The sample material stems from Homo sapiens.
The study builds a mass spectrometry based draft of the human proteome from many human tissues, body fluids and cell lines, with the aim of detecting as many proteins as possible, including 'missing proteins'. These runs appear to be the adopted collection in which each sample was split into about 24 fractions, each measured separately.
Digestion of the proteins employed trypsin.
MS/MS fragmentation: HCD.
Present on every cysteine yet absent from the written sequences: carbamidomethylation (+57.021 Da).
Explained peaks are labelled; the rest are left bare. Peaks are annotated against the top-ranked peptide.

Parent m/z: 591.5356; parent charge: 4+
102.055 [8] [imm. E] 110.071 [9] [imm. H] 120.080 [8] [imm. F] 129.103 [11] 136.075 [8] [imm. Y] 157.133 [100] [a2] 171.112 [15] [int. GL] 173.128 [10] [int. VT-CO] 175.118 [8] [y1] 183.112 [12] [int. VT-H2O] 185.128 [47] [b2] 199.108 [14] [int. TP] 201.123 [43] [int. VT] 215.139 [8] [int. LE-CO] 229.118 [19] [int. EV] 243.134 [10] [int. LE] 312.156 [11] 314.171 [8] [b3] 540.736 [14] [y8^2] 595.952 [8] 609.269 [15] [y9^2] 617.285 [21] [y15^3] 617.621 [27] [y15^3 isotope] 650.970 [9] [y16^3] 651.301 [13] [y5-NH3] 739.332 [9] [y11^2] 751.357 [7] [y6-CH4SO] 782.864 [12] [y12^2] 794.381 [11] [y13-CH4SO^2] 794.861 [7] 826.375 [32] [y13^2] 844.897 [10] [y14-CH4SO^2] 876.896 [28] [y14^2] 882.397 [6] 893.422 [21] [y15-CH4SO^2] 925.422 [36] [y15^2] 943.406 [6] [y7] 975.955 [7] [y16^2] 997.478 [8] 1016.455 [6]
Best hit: ALEVTPTSSFLHHQM(+15.99)GLCYR, probability 99%
Modified residues: oxidation on M15; Molecular formula: C103H159N29O31S2; Monoisotopic mass: 2362.1198 Da; Precursor mass error: -2.8 ppm; Species: Homo sapiens; Measured neutral mass: 2362.113 Da; Order taken from the database: A1-L2, F10-L11, Q14-Y19